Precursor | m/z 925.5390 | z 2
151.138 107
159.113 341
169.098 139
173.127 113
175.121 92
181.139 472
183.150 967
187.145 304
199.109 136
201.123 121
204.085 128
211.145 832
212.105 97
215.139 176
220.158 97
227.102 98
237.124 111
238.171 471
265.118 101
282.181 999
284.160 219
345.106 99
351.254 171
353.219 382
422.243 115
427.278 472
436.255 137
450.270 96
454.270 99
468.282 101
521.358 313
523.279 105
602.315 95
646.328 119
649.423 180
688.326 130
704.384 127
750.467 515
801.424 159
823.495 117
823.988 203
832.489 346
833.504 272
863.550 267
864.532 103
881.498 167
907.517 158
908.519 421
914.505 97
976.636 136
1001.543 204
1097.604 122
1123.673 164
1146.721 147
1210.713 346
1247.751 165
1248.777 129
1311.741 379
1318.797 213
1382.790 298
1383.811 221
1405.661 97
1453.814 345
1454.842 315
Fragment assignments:
  151.138 y1+
  238.171 y2+
  351.254 y3+
  521.358 y5+
  649.423 y6+
  750.467 y7+
  863.550 y8+
  976.636 y9+
  1123.673 y10+
  1210.713 y11+
  1311.741 y12+
  1382.790 y13+
  1453.814 y14+
  832.489 y16++
  284.160 b3+
  468.282 b5+
  220.158 y2-H2O+
  1247.751 y12-CH4SO+
  1318.797 y13-CH4SO+
  169.098 b2-H2O+
  450.270 b5-H2O+
  159.113 a2+
  282.181 int(PLA)
  353.219 int(PLAA)
  454.270 int(PLAAT)
Ranking:
  SVPLAATSM(ox)LITQGLISK(+4) (very high)
Modifications: oxidation on M9 and a SILAC label on K18
Molecular formula: C81H140[2H]4N20O26S
Monoisotopic mass: 1849.0532 Da
From protein: OCIA domain-containing protein 1 (OCIAD1, Q9NX40)
Organism: Homo sapiens
Observed mass: 1849.063 Da
Stretches of unproven order: S1-V2, G14-L15

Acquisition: The biological material was derived from Homo sapiens. Conditions of this sample: strain: HAP1; material: cells; dose: 5 µM; time: 4 hours; extract: diGly (ubiquitin remnant) peptide enrichment. The digesting enzyme was trypsin. MS instrument: Q Exactive Plus | fragmentation: HCD.